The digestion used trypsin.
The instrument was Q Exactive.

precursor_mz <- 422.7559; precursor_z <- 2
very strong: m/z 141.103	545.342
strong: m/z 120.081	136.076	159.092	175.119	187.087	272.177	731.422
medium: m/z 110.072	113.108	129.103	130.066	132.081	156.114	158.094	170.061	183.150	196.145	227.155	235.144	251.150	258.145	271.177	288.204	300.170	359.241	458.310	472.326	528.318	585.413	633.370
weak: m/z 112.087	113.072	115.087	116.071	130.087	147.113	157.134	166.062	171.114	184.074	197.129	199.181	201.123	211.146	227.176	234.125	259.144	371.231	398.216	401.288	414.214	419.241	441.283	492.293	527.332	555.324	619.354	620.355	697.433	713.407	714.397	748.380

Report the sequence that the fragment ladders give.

For the precursor at m/z 422.7559 in charge state 2+, the neutral mass is 843.497 Da.

y series from the C-terminal end, starting value H2O + H+ (19.018):
y1 175.119: +156.101 = R
y2 288.204: +113.085 = L/I
y3 401.288: +113.084 = L/I
y4 458.310: +57.022 = G
y5 545.342: +87.032 = S
y6 731.422: +186.080 = W
MH+ minus the last y ion: 113.08 = L/I

Peptide matched to the spectrum: LWSGILR, computed mass 843.497 Da. Telling L from I takes more than these masses.

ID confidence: very high, 99%
Peak identities: immonium R-17 (112.087), y1-17 (158.094), immonium W (159.092), int GI (171.114), y1 (175.119), int IL-28 (199.181), int IL (227.176), int SGI (258.145), y2-17 (271.177), a2 (272.177), y2 (288.204), b2 (300.170), int SGIL (371.231), y3 (401.288), y4-17 (441.283), y4 (458.310), y5-18 (527.332), y5-17 (528.318), y5 (545.342), y6-18 (713.407), y6-17 (714.397), y6 (731.422)